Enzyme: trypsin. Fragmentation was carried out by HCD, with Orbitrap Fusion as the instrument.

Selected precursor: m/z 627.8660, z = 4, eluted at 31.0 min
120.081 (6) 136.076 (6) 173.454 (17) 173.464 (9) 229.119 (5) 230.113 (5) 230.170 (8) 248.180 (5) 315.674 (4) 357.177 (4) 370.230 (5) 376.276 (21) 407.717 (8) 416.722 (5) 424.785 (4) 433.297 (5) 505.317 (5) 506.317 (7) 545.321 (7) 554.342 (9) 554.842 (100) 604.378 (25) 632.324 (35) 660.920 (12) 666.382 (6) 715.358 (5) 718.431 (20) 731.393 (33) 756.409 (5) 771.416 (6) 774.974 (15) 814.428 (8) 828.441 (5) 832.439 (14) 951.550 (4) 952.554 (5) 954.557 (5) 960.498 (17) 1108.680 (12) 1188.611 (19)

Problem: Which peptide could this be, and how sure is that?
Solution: (+229.16)-TWDVTQLDIVPYK(+229.16)DK(+229.16) [0.99]

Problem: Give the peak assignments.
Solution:
376.28  y1
424.79  y3^2+
506.32  y4^2+
1108.68  y5
554.84  y5^2+
370.23  y5^3+
604.38  y6^2+
660.92  y7^2+
718.43  y8^2+
774.97  y9^2+
632.32  b3
731.39  b4
832.44  b5
960.50  b6
1188.61  b8
814.43  b5-H2O
229.12  int. LD
230.11  int. TQ
357.18  int. QLD
136.08  immonium Y
230.17  tag ion

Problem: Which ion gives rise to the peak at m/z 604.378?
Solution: The signal at m/z 604.378 corresponds to y6^2+, namely the last 6 residues (VPYKDK), charge 2+.